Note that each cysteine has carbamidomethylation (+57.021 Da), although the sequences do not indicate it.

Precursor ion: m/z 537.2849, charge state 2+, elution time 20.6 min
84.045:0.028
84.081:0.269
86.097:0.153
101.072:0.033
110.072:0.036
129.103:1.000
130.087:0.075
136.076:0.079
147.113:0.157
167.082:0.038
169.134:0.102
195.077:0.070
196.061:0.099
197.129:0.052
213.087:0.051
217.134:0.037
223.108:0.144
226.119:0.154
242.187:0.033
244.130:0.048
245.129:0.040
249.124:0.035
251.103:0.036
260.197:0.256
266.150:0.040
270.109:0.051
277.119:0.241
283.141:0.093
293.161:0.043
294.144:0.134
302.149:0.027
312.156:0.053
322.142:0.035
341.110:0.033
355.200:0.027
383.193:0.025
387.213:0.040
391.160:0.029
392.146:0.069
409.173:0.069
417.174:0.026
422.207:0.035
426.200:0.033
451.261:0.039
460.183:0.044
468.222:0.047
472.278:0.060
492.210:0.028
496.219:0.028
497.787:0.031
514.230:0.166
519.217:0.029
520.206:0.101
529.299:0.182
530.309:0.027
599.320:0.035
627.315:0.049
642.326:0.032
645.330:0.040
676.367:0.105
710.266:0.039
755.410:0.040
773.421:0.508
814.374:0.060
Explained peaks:
  147.113 y1 +K
  260.197 y2 +L
  472.278 y4 +PD
  529.299 y5 +G
  676.367 y6 +F
  773.421 y7 +P
  387.213 y7++
  451.261 y8++ +K
  814.374 b8
  129.103 y1-H2O
  130.087 y1-NH3
  242.187 y2-H2O
  755.410 y7-H2O
  283.141 b3-H2O
  270.109 int GPD
  302.149 int PFG
  383.193 int GPDL
  417.174 int FGPD
  514.230 int PFGPD
  627.315 int PFGPDL
  84.081 immonium K-NH3
  86.097 immonium L/I
What it could be:
1. GDKPFGPDLK, very strong, 99%
Formula: C49H76N12O15 | Calculated monoisotopic mass: 1072.5553 Da | Matched intensity: 59% | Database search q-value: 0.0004 | Neutral mass: 1072.555 Da | Residues whose order the peaks leave open: G1-D2, P7-D8

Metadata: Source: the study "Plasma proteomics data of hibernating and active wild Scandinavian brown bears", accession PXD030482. Origin (species): Ursus arctos arctos. The proteins underwent trypsin digestion. Fragment spectra were generated by HCD and measured on Q Exactive HF.